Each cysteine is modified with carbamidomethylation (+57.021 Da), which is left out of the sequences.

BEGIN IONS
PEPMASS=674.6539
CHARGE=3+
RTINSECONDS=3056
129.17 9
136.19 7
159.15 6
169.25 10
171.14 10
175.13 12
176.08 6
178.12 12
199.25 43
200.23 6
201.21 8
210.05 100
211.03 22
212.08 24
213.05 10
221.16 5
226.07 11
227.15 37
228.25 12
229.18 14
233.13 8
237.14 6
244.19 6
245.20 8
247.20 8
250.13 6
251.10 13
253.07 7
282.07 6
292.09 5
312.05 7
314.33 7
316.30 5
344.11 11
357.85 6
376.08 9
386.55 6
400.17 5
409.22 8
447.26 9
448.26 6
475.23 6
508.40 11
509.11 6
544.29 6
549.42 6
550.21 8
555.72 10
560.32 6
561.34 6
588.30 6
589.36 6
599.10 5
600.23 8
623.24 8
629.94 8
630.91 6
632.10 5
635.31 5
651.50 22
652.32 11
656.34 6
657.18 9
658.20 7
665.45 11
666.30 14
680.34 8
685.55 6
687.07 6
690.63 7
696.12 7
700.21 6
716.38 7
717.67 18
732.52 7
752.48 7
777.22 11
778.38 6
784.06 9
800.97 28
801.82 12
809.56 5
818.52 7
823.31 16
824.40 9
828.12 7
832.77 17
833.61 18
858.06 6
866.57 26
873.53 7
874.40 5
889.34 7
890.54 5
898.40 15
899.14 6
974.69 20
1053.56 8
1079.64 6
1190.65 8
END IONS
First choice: IIMPMVM[+15.9949]HTEAEDVSFR
Est. probability: 0.60
Alternatives: IIMPM[+15.9949]VMHTEAEDVSFR (0.30)
These differ only in where the modification sits.
Species: Homo sapiens
Measured neutral mass: 2020.940 Da
Peak annotations, taking the likeliest candidate:
- y1, 175.13
- a2, 199.25
- b2, 227.15
- y3, 409.22
- y4, 508.40
- y14 3+, 555.72
- y5, 623.24
- b6, 685.55
- y6, 752.48
- y7, 823.31
- y7 13C, 824.40
- y14 2+, 832.77
- y15 2+, 898.40
- y9, 1053.56
- y10, 1190.65

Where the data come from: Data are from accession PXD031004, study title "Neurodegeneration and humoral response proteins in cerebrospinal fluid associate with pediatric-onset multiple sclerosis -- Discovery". The sample derives from Homo sapiens. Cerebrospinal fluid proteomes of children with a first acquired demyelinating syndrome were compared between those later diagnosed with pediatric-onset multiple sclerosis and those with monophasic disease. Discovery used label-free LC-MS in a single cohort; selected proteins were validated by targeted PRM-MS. Recorded for this sample: material: cerebrospinal fluid; time: first demyelinating attack. Digestion of the proteins employed trypsin. The measurements were made on Orbitrap Fusion. Low-resolution MS/MS; allow 0.5 m/z on fragment masses.